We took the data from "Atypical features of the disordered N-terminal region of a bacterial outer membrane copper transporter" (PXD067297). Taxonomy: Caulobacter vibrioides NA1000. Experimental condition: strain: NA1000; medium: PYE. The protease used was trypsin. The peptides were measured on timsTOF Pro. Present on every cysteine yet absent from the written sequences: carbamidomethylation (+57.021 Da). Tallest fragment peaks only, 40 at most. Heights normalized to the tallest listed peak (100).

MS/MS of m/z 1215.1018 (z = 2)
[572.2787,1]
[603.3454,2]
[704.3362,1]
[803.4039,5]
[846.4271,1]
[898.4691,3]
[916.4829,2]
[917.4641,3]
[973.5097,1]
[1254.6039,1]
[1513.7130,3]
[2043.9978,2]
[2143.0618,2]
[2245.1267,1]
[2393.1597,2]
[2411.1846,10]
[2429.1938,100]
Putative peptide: NATVGFNVIGTTSSYAQDTNQLK
Probability correct: 0.90
Formula: C104H165N29O38; Theoretical neutral mass: 2428.1870 Da; Mass error: +0.8 ppm; Explained intensity: 91%; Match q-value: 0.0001; Precursor neutral mass: 2428.189 Da
Annotated peaks: {"603.3454": "y5", "846.4271": "y7", "917.4641": "y8", "1254.6039": "y11", "1513.7130": "y14", "2043.9978": "y19", "2143.0618": "y20", "704.3362": "b7", "803.4039": "b8", "916.4829": "b9", "973.5097": "b10", "572.2787": "b6-H2O", "898.4691": "b9-H2O", "2429.1938": "p"}